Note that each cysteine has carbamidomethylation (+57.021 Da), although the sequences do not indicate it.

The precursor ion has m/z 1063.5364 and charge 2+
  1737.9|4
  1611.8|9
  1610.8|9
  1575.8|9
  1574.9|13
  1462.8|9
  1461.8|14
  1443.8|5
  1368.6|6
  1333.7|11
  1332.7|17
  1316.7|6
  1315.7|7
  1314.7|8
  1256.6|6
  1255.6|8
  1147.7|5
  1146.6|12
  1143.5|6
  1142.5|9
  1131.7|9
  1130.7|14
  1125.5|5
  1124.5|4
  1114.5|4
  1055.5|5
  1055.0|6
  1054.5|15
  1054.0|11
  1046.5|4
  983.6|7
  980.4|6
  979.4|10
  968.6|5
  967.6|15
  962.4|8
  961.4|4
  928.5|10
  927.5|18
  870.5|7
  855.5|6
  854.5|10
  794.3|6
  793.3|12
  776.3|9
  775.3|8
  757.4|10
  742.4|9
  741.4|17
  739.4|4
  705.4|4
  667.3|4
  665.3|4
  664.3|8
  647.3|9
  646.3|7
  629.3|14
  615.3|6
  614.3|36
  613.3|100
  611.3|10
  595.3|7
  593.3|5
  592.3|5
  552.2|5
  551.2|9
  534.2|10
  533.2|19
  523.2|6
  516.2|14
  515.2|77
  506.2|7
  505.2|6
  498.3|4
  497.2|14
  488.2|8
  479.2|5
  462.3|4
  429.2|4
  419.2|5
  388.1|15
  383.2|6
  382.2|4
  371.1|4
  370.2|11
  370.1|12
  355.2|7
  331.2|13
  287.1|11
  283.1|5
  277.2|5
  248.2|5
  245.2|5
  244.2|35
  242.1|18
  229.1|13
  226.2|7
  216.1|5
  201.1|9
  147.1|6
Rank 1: (ac)-ETELELQMKLWMYNKK [near certain]
PTMs: acetylation on the N-terminus; Formula: C96H152N22O28S2; Mass error: -0.3 ppm; Protein match: WD repeat-containing protein 75 (WDR75, Q8IWA0); Residues: 412-427; Protein's organism: Homo sapiens
Fragment assignments:
147.1  y1
497.2  b4-H2O
498.3  b4-H2O 13C
515.2  b4
516.2  b4 13C
629.3  b10^2+
739.4  b6-H2O
757.4  b6
927.5  y14^2+
1054.5  precursor-H2O^2+
1443.8  b11
1574.9  b12
1575.8  b12 13C
1737.9  b13

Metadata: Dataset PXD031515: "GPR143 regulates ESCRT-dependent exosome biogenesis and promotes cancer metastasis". Species sampled: Homo sapiens. MS used: Q Exactive. Low-resolution MS/MS; allow 0.5 m/z on fragment masses.